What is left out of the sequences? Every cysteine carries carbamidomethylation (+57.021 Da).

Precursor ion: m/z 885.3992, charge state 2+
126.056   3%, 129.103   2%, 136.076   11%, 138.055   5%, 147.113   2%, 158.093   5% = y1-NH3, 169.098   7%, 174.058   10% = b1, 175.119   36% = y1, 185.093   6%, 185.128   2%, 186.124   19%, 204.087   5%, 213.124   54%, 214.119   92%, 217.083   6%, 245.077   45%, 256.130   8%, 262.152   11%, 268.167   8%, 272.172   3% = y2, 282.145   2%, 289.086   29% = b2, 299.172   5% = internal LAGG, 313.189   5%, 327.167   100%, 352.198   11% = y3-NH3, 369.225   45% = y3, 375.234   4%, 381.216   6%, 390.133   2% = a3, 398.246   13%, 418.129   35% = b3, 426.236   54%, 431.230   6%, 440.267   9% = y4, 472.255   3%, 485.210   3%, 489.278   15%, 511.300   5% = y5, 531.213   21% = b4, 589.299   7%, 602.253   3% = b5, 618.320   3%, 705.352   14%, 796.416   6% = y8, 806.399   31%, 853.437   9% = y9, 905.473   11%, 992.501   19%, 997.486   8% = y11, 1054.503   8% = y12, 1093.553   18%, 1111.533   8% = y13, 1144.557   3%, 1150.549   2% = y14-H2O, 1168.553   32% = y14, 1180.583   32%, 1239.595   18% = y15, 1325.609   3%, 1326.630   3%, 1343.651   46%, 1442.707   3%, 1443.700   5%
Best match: [Acetyl]-MDELAGGGGSGPGMAAPPR (0.99)
Modifications: acetylation on the N-terminus | Calculated monoisotopic mass: 1768.7873 Da | Error: -1.9 ppm | Bond coverage: 15 of 18 | From protein: Striatin N-terminal domain-containing protein (STRN3, A0ABI7Z6W1) | Species: Felis catus | Neutral mass: 1768.784 Da

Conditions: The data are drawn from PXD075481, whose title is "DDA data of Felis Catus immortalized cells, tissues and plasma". Species of origin: Felis catus. Sample details: material: brain tissue; health: healthy. The protease used was trypsin. MS2 spectra: HCD, acquired on Q Exactive HF.